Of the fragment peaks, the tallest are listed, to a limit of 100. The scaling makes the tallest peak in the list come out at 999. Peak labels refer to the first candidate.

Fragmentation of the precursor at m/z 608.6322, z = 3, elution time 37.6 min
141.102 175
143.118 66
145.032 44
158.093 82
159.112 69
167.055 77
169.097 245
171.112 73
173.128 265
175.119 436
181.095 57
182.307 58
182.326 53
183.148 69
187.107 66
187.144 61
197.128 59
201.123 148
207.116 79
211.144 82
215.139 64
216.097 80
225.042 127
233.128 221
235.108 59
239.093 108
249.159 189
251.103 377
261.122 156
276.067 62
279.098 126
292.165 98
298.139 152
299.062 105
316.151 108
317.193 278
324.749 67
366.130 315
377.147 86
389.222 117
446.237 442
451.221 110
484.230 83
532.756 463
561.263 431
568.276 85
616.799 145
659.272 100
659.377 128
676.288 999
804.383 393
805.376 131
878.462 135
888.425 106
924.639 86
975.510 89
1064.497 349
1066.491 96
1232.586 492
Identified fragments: 175.12 y1; 317.19 y3; 446.24 y4; 561.26 y5; 676.29 y6; 804.38 y7; 484.23 y8++; 1064.50 y9; 532.76 y9++; 568.28 y10++; 1232.59 y11; 616.80 y11++; 201.12 b2; 316.15 b3; 158.09 y1-NH3; 659.27 y6-NH3; 298.14 b3-H2O; 173.13 a2; 141.10 internal-PA-CO; 169.10 internal-PA; 183.15 internal-LP-CO; 211.14 internal-LP; 233.13 internal-PY-CO; 251.10 internal-DY-CO; 261.12 internal-PY; 279.10 internal-DY; 292.17 internal-YK; 366.13 internal-SDY; 389.22 internal-PYK
Matches:
  LSDYLPAPYKN(deam)DEAAR 99%
Chemical formula: C81H122N20O28
Precursor mass error: +0.6 ppm
Explained intensity: 74%
Bonds covered: 12 of 15
Source protein: quinol--cytochrome-c reductase (MMYC01_202821, A0A175W7Q4)
Protein positions: 161-176
Species: Madurella mycetomatis

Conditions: Species sampled: Madurella mycetomatis. Recorded for this sample: strain: MM55; material: mycelia; treatment: iron limitation; time: 7 days; medium: iron-deplete yeast nitrogen base with glucose and glutamine, pH 6.5; extract: SDS lysate, FASP tryptic digest. Digestion protease: trypsin. These are HCD spectra acquired on Q Exactive.